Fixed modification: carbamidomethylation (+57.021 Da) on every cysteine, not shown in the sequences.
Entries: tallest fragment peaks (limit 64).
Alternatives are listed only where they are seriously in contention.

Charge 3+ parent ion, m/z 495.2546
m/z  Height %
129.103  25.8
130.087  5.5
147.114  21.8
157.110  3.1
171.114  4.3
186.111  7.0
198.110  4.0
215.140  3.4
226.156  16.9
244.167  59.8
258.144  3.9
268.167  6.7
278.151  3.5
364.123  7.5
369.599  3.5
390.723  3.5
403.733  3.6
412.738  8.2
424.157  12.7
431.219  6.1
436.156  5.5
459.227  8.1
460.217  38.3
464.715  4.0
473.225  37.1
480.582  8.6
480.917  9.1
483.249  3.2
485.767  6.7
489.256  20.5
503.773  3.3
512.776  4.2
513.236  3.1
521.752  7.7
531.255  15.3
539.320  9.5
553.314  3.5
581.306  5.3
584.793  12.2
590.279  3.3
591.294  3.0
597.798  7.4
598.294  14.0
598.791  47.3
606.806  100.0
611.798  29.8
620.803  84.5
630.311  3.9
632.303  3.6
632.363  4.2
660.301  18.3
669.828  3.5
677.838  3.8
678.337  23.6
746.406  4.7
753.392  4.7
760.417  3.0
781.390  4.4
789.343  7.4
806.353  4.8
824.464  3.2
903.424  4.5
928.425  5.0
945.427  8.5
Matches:
1) RTSDAEERPPTPK (prob. 0.99)
Precursor mass error: -0.5 ppm
Intensity explained: 53%
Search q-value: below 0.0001
From protein: Zinc finger protein 608-like isoform X1 (LOC113505134, A0A7E5WT87)
Peak assignments: 147.114 (y1), 244.167 (y2), 539.320 (y5), 824.464 (y7), 412.738 (y7++), 512.776 (y9++), 460.217 (b4), 531.255 (b5), 660.301 (b6), 789.343 (b7), 473.225 (b8++), 521.752 (b9++), 620.803 (b11++), 129.103 (y1-H2O), 130.087 (y1-NH3), 226.156 (y2-H2O), 403.733 (y7-H2O++), 503.773 (y9-H2O++), 928.425 (b8-NH3), 464.715 (b8-NH3++), 611.798 (b11-H2O++), 632.303 (a6), 489.256 (p-H2O+++)

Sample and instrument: Taxonomy: Trichoplusia ni. Recorded for this sample: strain: High Five cells; material: purified recombinant human UBR4/KCMF1/CALM1 complex with copurified insect proteins; extract: HisTrap affinity and size-exclusion purification. Digestion enzyme: trypsin. MS/MS on Orbitrap Exploris 480, fragmentation by HCD.